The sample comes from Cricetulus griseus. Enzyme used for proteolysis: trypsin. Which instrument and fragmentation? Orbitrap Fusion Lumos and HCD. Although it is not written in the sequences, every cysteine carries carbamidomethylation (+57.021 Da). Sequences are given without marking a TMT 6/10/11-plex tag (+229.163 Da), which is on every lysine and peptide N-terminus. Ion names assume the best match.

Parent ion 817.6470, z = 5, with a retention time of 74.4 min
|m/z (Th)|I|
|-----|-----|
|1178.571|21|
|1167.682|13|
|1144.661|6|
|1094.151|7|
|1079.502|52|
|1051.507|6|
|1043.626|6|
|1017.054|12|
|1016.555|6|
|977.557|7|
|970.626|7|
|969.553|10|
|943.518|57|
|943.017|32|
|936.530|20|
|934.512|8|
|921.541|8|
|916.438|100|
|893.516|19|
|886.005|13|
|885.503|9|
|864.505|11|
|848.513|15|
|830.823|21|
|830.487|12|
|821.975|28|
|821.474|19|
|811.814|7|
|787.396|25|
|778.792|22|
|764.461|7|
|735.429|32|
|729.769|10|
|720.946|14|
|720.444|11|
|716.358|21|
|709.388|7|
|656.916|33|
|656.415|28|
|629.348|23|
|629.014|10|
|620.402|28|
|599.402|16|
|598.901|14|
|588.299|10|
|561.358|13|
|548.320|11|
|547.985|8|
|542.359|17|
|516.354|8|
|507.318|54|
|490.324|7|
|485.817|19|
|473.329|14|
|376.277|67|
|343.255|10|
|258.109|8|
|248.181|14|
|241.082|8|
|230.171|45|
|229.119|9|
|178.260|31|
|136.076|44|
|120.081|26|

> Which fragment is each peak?
376.277 (y1 +K), 561.358 (y4 +GGA), 516.354 (y6^2 +LK), 620.402 (y8^2 +AH), 1043.626 (y14^2), 1094.151 (y15^2 +T), 729.769 (y15^3), 1167.682 (y16^2 +F), 778.792 (y16^3), 811.814 (y17^3 +V), 830.823 (y18^3 +G), 864.505 (y19^3 +T), 893.516 (y20^3 +S), 936.530 (y21^3 +E), 969.553 (y22^3 +V), 588.299 (b3 +WGD), 716.358 (b5 +AG), 787.396 (b6 +A), 916.438 (b7 +E), 1079.502 (b8 +Y), 1178.571 (b9 +V), 1051.507 (a8), 229.119 (int. VE), 258.109 (int. GAE), 120.081 (imm(F)), 136.076 (imm(Y)), 230.171 (tag ion)

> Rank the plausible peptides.
WGDAGAEYVVESTGVFTTMEKAGAHLKGGAK - firm
Likely also present: KFVHLLDQSDQDFQEELDLMK (4+), giving 507.318 (y2), 735.429 (y4), 848.513 (y5), 970.626 (b4), 977.557 (y6)